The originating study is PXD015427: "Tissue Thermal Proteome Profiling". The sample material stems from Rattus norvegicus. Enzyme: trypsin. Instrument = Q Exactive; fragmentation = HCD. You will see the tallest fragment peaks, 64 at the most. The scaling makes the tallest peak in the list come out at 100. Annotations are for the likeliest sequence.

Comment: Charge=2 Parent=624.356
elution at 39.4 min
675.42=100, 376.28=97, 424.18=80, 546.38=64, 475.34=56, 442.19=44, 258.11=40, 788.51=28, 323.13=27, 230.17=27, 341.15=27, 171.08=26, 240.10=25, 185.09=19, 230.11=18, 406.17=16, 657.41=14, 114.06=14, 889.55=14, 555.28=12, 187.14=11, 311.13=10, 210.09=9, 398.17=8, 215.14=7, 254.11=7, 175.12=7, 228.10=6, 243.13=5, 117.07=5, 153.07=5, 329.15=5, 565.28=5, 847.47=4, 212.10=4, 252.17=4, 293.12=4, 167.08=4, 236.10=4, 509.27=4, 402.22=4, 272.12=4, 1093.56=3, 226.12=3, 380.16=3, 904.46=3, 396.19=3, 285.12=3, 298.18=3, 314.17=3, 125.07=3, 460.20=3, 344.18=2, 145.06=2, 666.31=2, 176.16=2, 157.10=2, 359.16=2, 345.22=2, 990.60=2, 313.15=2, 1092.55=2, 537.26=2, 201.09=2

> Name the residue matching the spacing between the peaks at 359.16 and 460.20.
They sit 101.04 apart, and that matches threonine (T) (residue mass 101.05).

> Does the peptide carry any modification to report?
Yes. Modification list: acetylation on the N-terminus and a TMT 6/10/11-plex tag on K10.

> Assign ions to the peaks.
675.42 is y4; 376.28 is y1; 546.38 is y3; 475.34 is y2; 442.19 is b5-18; 258.11 is b3; 788.51 is y5; 230.17 is cleaved tag; 341.15 is b4-18; 171.08 is b2; 240.10 is b3-18; 230.11 is a3; 657.41 is y4-18; 114.06 is b1; 889.55 is y6; 555.28 is b6-18; 187.14 is int(TI-28); 215.14 is int(TI); 243.13 is int(IE); 117.07 is int(GS-28); 153.07 is b2-18; 314.17 is int(IEA); 460.20 is b5; 344.18 is int(TIE); 145.06 is int(GS); 359.16 is b4; 990.60 is y7; 201.09 is int(EA)

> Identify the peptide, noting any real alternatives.
[+42.0106]-AGSTTIEAVK[+229.1629] [high]